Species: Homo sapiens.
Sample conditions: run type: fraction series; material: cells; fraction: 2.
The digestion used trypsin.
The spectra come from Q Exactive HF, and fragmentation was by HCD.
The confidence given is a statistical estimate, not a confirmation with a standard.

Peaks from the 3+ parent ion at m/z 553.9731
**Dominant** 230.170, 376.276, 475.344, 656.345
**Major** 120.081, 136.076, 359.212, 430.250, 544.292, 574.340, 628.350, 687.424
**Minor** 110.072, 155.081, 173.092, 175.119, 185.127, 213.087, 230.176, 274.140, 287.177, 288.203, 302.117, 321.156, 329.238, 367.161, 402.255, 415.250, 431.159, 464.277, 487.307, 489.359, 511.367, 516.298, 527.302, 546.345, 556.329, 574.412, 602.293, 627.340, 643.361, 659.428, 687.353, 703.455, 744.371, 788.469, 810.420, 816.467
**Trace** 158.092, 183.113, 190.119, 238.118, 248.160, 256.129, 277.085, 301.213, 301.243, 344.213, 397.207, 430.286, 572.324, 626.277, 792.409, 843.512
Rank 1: (tmt)-EAPEPGM(ox)EVVK(tmt)
Probability correct: 99%
PTMs: a TMT 6/10/11-plex tag on the N-terminus, oxidation on M7 and a TMT 6/10/11-plex tag on K11
Theoretical neutral mass: 1658.8955 Da
Matched intensity: 44%
Bond coverage: 9 of 10
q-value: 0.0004
Order not shown by the fragments: P5-G6
Annotation: 376.276: y1, 475.344: y2, 574.412: y3, 703.455: y4, 359.212: b1, 430.250: b2, 527.302: b3, 656.345: b4, 810.420: b6, 843.512: y6-CH4SO, 792.409: b6-H2O, 402.255: a2, 628.350: a4, 302.117: internal PGM(ox), 431.159: internal EPGM(ox), 230.170: cleaved tag